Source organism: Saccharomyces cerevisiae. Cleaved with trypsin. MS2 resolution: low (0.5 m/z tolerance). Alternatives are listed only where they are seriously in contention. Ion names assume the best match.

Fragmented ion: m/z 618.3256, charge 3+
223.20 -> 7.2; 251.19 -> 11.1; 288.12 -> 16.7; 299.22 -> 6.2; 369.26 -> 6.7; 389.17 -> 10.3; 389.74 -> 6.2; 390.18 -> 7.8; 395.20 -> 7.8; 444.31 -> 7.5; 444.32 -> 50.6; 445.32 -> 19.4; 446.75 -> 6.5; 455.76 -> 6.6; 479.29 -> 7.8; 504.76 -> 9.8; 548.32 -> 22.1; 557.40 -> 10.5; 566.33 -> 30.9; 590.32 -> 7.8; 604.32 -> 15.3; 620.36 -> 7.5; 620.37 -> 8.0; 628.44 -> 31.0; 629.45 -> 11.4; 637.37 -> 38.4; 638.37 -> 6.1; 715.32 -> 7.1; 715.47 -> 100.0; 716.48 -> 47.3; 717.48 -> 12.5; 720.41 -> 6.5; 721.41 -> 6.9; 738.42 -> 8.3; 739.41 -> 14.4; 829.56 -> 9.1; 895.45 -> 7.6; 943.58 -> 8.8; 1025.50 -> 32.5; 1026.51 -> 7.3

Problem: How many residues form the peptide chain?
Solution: 18 residues in total.

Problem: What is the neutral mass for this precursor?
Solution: That works out to 1851.955 Da: (m/z − 1.00728) × 3.

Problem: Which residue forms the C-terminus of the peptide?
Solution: Lysine (K).

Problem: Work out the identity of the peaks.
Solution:
a2	223.20
b2	251.19
y4	444.32
y4 M+1	445.32
b9-H2O²⁺	446.75
b9²⁺	455.76
b4	479.29
b5-H2O	548.32
y5	557.40
b5	566.33
b12-H2O²⁺	604.32
y6	628.44
y6 M+1	629.45
b6	637.37
b6 M+1	638.37
y7	715.47
y7 M+1	716.48
b7-H2O	720.41
b7	738.42
y9	943.58
b10	1025.50
b10 M+1	1026.51

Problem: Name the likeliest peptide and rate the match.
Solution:
1. HLIDSATGDDISALPVTK, high, 99%

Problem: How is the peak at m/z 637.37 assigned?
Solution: m/z 637.37 is b6: the first 6 residues (HLIDSA), charge 1+.

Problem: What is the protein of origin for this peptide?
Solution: Cell division control protein 10 (CDC10, P25342), residues 56 to 73.